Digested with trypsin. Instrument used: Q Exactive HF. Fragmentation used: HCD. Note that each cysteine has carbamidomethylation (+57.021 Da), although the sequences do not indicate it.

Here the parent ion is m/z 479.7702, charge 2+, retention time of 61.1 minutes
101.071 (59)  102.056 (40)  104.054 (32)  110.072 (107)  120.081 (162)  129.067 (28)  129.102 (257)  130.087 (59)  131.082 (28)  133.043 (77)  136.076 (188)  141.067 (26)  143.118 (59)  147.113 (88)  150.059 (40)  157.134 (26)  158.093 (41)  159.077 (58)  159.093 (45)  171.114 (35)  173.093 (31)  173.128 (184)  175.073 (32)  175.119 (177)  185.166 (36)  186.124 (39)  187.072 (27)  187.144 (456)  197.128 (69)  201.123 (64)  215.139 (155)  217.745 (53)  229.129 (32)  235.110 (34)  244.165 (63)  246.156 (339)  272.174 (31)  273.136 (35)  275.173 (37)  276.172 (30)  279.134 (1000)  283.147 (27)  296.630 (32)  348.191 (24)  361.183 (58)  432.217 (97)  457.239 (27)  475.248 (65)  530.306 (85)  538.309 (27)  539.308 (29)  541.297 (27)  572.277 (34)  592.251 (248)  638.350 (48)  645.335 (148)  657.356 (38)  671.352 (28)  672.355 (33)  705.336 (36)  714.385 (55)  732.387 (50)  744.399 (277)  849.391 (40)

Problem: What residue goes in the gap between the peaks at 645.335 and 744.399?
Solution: The gap equals 99.064 and corresponds to valine (V), which has a residue mass of 99.068.

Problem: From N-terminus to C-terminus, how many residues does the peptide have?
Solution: 8 residues.

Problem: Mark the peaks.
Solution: 187.144 is a2+, 744.399 is y6+, 175.119 is y1+, 215.139 is b2+, 645.335 is y5+, 530.306 is y4+, 197.128 is b2-H2O+, 101.071 is immonium Q, 638.350 is b6-H2O+, 158.093 is y1-NH3+

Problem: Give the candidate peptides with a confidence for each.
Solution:
1. TLVDNIQR - fairly confident

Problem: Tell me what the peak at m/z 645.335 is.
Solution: m/z: 645.335 | Ion: y5+ | Description: the last 5 residues (DNIQR), charge 1+

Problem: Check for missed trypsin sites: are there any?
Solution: No.

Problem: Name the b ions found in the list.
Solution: b2.

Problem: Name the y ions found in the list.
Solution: y1, y4, y5 and y6.